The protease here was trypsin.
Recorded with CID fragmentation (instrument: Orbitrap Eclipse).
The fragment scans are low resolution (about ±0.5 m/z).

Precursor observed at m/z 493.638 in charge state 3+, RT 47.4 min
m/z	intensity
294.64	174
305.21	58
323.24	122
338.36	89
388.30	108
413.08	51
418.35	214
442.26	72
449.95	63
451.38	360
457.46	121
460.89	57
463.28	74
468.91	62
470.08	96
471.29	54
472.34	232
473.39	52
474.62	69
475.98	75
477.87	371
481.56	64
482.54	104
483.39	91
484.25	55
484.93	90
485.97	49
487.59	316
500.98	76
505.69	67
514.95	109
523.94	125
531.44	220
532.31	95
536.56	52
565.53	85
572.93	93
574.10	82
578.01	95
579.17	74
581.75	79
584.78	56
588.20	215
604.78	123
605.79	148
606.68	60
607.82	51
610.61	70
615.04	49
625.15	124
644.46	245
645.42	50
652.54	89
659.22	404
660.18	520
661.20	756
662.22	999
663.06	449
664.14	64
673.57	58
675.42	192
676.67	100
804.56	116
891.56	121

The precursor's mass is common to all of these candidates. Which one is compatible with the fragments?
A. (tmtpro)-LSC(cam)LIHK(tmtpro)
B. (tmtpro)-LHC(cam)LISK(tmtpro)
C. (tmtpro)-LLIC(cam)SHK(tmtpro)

Answer: C ((tmtpro)-LLIC(cam)SHK(tmtpro)).

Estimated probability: 98%
Assignments:
y3(2+) 338.36
b1 or y4(2+) 418.35
y1 451.38
precursor-H2O(3+) 487.59
b6(2+) 514.95
b2 or y6(2+) 531.44
b3 644.46
b3 iso1 645.42
y3 675.42
b4 804.56
b5 891.56